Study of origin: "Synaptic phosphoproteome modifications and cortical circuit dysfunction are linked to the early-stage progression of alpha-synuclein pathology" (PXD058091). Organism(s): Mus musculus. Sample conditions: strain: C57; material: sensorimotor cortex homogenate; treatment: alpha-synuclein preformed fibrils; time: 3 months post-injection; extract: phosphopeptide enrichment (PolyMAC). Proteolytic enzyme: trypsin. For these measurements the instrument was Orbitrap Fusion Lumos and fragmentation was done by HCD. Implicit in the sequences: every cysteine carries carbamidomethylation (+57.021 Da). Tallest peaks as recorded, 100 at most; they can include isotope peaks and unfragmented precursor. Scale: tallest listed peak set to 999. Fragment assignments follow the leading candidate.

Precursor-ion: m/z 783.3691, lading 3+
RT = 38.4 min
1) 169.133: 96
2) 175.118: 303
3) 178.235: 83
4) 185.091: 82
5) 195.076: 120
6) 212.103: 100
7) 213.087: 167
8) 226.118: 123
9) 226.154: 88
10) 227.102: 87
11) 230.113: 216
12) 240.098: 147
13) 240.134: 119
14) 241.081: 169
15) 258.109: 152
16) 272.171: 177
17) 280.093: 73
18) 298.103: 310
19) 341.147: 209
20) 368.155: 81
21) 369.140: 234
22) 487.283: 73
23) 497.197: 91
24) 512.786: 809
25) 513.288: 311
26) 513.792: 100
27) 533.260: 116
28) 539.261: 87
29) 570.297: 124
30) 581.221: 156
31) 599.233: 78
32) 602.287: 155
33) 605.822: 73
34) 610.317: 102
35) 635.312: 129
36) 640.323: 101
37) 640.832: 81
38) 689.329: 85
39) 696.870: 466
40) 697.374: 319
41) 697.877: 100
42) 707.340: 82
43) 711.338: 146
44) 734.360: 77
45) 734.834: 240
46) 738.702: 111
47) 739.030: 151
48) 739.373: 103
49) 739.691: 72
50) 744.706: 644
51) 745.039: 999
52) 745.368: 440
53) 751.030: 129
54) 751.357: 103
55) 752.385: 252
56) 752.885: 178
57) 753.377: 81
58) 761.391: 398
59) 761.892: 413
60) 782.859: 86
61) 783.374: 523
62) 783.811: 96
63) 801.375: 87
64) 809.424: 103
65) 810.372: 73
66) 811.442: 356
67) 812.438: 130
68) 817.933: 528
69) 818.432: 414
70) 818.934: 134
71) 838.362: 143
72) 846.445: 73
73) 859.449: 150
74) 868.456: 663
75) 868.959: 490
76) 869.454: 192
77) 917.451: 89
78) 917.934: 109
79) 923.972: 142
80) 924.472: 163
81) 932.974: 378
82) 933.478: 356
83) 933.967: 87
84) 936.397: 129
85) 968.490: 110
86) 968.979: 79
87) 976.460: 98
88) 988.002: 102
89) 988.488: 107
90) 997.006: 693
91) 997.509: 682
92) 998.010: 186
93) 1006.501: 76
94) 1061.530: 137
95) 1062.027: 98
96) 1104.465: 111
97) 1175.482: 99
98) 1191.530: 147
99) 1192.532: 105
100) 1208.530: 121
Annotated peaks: y1 +R = 175.118 | y7 = 811.442 | y9(2+) +GR = 512.786 | y10(2+) +D = 570.297 | y11(2+) +A = 605.822 | y12(2+) +S(ph) = 689.329 | y14(2+) +EL = 810.372 | y16(2+) +TL = 917.451 | b2 +QE = 258.109 | y12-98(2+) = 640.323 | y13-98(2+) = 696.870 | y14-98(2+) = 761.391 | y14-18(2+) = 801.375 | y15-98(2+) = 817.933 | y16-98(2+) = 868.456 | y17-98(2+) = 932.974 | y18-98(2+) = 968.490 | y19-98(2+) = 997.006 | y20-98(2+) = 1061.530 | b2-18 = 240.098 | b2-17 = 241.081 | b3-17 = 298.103 | b4-18 = 368.155 | b4-17 = 369.140 | b5-18 = 497.197 | b6-17 = 599.233 | b7-18 = 711.338 | a2 = 230.113 | y9(2+)+i = 513.288 | y9(2+)+2i = 513.792 | y13-98(2+)+i = 697.374 | y13-98(2+)+2i = 697.877 | y14-98(2+)+i = 761.892 | y7+i = 812.438 | y15-98(2+)+i = 818.432 | y15-98(2+)+2i = 818.934 | y16-98(2+)+i = 868.959 | y16-98(2+)+2i = 869.454 | y17-98(2+)+i = 933.478 | y19-98(2+)+i = 997.509 | y19-98(2+)+2i = 998.010 | y20-98(2+)+i = 1062.027
Candidate: QEGAETLELS(ph)ADGRPVTTHTR
Reliability: 99%
Mods: phosphorylation on S10
Error: +2.1 ppm
Share of listed intensity explained: 55%
Bond coverage: 9 of 20
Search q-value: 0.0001
Protein match: Vesicular glutamate transporter 1 (Slc17a7, Q3TXX4)
Position in protein: 27-47
Taxon: Mus musculus
Precursor neutral mass: 2347.085 Da